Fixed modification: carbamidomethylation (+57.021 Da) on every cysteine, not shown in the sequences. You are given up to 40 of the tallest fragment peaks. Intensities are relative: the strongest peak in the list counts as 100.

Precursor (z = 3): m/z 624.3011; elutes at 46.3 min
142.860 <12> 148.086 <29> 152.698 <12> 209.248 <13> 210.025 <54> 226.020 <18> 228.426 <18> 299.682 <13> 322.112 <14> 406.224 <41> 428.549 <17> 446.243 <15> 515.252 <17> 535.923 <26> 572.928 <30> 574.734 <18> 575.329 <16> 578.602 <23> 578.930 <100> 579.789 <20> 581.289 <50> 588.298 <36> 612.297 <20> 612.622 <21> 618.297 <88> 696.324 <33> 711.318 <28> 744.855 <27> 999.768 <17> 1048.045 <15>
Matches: no peptide assigned

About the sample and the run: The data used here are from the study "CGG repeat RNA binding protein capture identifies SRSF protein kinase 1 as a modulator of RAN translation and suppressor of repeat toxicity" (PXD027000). Source organism: Homo sapiens. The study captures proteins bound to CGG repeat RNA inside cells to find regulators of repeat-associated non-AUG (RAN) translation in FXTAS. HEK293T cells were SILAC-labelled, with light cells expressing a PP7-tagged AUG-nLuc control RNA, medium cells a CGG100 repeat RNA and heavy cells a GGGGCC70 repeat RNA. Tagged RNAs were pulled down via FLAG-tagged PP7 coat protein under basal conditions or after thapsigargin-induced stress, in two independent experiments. The sample: strain: HEK293T; material: cells; extract: FLAG pull-down of PP7-tagged RNA. Protease: trypsin. Instrument: Orbitrap Fusion (fragmentation by HCD).